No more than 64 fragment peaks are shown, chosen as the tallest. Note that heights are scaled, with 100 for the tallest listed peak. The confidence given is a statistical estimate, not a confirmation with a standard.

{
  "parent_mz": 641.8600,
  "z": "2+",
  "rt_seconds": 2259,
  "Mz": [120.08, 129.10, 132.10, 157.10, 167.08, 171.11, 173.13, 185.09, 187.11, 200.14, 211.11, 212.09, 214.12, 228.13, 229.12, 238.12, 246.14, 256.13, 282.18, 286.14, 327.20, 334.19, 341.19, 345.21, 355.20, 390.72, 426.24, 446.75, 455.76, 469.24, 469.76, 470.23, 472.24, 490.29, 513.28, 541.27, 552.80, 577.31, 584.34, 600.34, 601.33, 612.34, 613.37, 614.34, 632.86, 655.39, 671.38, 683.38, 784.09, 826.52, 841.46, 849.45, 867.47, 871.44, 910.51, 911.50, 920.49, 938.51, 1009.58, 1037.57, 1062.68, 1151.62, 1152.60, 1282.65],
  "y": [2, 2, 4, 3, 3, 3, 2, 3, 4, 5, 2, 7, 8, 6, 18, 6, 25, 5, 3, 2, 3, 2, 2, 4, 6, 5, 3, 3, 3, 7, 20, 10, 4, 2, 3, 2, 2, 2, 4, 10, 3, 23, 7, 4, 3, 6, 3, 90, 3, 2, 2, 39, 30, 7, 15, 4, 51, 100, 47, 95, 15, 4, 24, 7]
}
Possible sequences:
1. SPRTAVAPSAVNL | very strong, 99%
Modified residues: none
Molecular formula: C55H95N17O18
Theoretical neutral mass: 1281.7041 Da
Matched intensity: 82%
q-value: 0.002
Source protein: Serine/arginine repetitive matrix protein 2 (SRRM2, Q9UQ35)
Order not fixed by the main ion series: S1-P2, T4-A5
Assignments: 132.10 -> y1; 246.14 -> y2; 345.21 -> y3; 600.34 -> y6; 671.38 -> y7; 185.09 -> b2; 341.19 -> b3; 513.28 -> b5; 612.34 -> b6; 683.38 -> b7; 390.72 -> b8++; 867.47 -> b9; 938.51 -> b10; 469.76 -> b10++; 1037.57 -> b11; 1151.62 -> b12; 228.13 -> y2-H2O; 229.12 -> y2-NH3; 327.20 -> y3-H2O; 167.08 -> b2-H2O; 849.45 -> b9-H2O; 920.49 -> b10-H2O; 157.10 -> a2; 655.39 -> a7; 910.51 -> a10; 1009.58 -> a11; 632.86 -> precursor-H2O++; 171.11 -> internal AV; 214.12 -> internal VN; 238.12 -> internal APS-H2O; 256.13 -> internal APS; 355.20 -> internal VAPS; 469.24 -> internal PSAVN

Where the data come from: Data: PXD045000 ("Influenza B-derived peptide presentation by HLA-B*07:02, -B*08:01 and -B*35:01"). The sample was obtained from Homo sapiens. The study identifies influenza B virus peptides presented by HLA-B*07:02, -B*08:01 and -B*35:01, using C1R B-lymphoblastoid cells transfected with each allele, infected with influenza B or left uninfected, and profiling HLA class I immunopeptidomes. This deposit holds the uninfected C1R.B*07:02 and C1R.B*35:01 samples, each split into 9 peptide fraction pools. Recorded for this sample: strain: C1R.B*07:02; material: B-lymphoblastoid cells; genotype: transfected with HLA-B*07:02; treatment: uninfected; extract: HLA class I peptides immunopurified with W6/32 antibody; fraction: pool 4. Note that the peptides were measured with no protease digestion. The instrument used was Q Exactive.